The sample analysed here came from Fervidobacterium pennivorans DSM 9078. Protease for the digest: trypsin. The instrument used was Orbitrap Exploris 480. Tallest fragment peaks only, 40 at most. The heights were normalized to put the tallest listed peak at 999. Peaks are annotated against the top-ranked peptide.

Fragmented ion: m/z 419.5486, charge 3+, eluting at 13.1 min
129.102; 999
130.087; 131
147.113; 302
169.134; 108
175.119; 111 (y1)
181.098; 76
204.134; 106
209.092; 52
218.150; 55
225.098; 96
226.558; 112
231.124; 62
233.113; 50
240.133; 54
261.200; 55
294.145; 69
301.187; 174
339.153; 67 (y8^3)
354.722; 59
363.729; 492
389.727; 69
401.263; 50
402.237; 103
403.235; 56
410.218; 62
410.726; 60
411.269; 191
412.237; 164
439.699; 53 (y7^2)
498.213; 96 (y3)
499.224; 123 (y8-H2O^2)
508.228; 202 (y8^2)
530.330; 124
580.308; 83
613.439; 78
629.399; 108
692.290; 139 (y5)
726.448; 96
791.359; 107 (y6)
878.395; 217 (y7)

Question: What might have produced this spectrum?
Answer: IKHSVGHC[Carbamidomethyl]YR [0.99]